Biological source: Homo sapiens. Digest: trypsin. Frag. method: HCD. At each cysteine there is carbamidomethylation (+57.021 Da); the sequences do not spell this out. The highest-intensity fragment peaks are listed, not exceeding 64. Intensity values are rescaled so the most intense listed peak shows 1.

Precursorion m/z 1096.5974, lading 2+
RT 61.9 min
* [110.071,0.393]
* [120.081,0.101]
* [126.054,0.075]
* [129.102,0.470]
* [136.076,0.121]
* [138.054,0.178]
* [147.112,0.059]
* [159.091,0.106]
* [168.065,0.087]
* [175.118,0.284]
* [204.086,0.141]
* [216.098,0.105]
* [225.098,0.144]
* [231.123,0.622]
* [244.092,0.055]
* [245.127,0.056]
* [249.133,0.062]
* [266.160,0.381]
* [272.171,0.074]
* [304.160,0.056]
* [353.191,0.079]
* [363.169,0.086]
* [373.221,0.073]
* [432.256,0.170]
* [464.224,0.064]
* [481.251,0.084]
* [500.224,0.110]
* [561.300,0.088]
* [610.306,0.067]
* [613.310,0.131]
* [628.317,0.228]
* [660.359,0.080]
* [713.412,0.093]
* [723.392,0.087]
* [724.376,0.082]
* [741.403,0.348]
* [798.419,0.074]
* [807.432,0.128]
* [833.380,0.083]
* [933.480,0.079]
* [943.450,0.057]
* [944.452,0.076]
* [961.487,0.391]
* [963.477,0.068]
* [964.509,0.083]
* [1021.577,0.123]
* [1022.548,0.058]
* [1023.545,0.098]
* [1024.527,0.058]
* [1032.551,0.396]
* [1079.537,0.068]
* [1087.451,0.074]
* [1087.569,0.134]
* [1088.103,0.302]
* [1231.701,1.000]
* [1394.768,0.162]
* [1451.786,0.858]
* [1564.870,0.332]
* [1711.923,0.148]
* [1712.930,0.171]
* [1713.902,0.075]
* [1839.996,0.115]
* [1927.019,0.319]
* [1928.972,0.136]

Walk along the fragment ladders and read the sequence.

The precursor ion at m/z 1096.5974 carries charge 2+, so its neutral mass is 2191.180 Da.

y series, reading in from the C-terminus, initial value water plus a proton (19.018):
y1 175.118: +156.100 = R
y2 304.160: +129.042 = E
y3 432.256: +128.096 = K
y4 561.300: +129.044 = E
y5 660.359: +99.059 = V
y6 807.432: +147.073 = F
y8 1021.577: +214.145 = a mass that would fit L/I + T
y10 1231.701: +210.124 = a mass that would fit L/I + P
y11 1394.768: +163.067 = Y
y12 1451.786: +57.018 = G
y13 1564.870: +113.084 = L/I
y14 1711.923: +147.053 = F
y15 1839.996: +128.073 = Q
y16 1927.019: +87.023 = S
Subtracting the last y ion from MH+: 265.17 = a mass that would fit H + K

b series, read from the N-terminus, beginning at a proton (1.007):
b2 266.160: +265.153 = a mass that would fit H + K
b3 353.191: +87.031 = S
b4 481.251: +128.060 = Q
b5 628.317: +147.066 = F
b6 741.403: +113.086 = L/I
b7 798.419: +57.016 = G
b8 961.487: +163.068 = Y

Partial sequence: [gap 265.153]SQFLGY[gap 210.124][gap 214.145]FVEKER. I and L are not distinguished.

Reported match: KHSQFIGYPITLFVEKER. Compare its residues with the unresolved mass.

Gap 265.153 -> KH (265.154)
Gap 210.124 -> PI (210.137)
Gap 214.145 -> TL (214.132)
Whole peptide: calculated 2191.179 Da, measured 2191.180.

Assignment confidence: secure, 99%
Labelled peaks: 110.07 immonium H, 120.08 immonium F, 136.08 immonium Y, 175.12 y(1), 216.10 SQ internal, 225.10 HS internal, 249.13 b(2)-NH3, 266.16 b(2), 304.16 y(2), 353.19 b(3), 432.26 y(3), 464.22 b(4)-NH3, 481.25 b(4), 500.22 HSQF internal, 561.30 y(4), 610.31 b(5)-H2O, 628.32 b(5), 660.36 y(5), 713.41 a(6), 723.39 b(6)-H2O, 724.38 b(6)-NH3, 741.40 b(6), 798.42 b(7), 807.43 y(6), 944.45 b(8)-NH3, 961.49 b(8), 1021.58 y(8), 1023.55 y(17)-H2O++, 1032.55 y(17)++, 1231.70 y(10), 1394.77 y(11), 1451.79 y(12), 1564.87 y(13), 1711.92 y(14), 1712.93 y(14) iso1, 1840.00 y(15), 1927.02 y(16)